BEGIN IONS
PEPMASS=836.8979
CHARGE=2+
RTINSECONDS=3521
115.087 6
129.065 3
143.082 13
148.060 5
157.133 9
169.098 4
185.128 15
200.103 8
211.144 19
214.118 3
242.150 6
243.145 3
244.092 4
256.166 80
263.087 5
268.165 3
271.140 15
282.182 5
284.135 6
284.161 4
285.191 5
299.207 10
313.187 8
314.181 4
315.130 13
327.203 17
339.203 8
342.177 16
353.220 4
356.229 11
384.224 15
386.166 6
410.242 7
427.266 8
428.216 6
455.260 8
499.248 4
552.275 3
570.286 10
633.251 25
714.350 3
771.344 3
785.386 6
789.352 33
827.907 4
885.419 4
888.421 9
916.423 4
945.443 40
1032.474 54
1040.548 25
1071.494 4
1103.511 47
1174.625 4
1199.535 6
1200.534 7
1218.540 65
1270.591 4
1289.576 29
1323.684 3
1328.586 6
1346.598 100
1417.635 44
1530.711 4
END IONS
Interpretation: AALAGADASGVRPWSDE
Certainty: 0.99
Formula: C71H109N21O26
Intensity explained: 83%
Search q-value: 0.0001
Identified fragments: 115.087 = a2+; 129.065 = int(AG); 143.082 = b2+; 148.060 = y1+; 157.133 = int(AL-CO); 185.128 = int(AL); 200.103 = int(AGA); 242.150 = int(LAG); 244.092 = int(GAD); 256.166 = b3+; 263.087 = y2+; 299.207 = a4+; 313.187 = int(ALAG); 315.130 = int(AGAD); 327.203 = b4+; 356.229 = a5+; 384.224 = b5+; 427.266 = a6+; 455.260 = b6+; 552.275 = b7-H2O+; 570.286 = b7+; 633.251 = y5+; 771.344 = y6-H2O+; 785.386 = b10+; 789.352 = y6+; 888.421 = y7+; 945.443 = y8+; 1032.474 = y9+; 1040.548 = b12+; 1103.511 = y10+; 1200.534 = y11-H2O+; 1218.540 = y11+; 1289.576 = y12+; 1323.684 = b14+; 1328.586 = y13-H2O+; 1346.598 = y13+; 1417.635 = y14+; 1530.711 = y15+

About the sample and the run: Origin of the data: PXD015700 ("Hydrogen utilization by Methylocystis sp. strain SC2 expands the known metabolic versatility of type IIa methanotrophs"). Sample species: Methylocystis hydrogenophila. Experimental condition: strain: SC2; material: cells. The peptides result from digestion with trypsin. The instrument was Q Exactive.